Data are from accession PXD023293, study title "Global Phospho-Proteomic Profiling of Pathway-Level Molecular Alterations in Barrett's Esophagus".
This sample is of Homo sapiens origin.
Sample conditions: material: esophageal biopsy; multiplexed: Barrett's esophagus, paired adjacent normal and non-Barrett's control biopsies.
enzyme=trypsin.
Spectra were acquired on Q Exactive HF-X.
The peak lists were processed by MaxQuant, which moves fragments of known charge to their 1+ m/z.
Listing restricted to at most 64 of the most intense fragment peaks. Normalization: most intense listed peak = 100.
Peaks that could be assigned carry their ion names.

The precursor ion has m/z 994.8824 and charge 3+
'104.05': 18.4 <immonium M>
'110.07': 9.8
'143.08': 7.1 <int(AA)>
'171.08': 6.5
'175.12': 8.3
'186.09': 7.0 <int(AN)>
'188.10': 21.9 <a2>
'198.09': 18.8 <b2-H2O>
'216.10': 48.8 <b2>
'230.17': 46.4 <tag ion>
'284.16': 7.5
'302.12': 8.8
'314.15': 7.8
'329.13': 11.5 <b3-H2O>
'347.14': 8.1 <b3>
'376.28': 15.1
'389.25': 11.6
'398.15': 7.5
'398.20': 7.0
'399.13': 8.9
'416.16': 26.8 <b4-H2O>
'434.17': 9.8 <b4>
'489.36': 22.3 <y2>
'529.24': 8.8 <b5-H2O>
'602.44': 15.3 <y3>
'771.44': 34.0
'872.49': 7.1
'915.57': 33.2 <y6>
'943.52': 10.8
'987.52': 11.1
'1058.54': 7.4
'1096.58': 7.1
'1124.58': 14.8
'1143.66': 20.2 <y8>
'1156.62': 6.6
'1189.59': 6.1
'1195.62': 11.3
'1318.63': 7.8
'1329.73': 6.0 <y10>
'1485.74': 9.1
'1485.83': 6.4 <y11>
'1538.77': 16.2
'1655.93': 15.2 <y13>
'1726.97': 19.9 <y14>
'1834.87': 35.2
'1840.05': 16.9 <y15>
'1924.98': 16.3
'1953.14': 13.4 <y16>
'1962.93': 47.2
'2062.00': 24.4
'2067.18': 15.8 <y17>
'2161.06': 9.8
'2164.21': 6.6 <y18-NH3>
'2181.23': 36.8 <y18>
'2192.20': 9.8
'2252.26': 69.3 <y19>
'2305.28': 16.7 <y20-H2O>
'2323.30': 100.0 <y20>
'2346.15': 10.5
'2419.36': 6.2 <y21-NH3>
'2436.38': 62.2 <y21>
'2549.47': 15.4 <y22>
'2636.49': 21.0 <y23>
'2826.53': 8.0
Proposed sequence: NTMSLLAANNLLAGLRGEPMPSELK(tmt)L, 0.99
Modifications: a TMT 6/10/11-plex tag on K25 | Elemental formula: C127[13C]4H225N34[15N]O39S2 | Theoretical neutral mass: 2981.6245 Da | Explained intensity: 65% | Cleavages seen: 18 of 25 | Protein: Glyoxylate reductase/hydroxypyruvate reductase (GRHPR, Q9UBQ7) | Precursor neutral mass: 2981.625 Da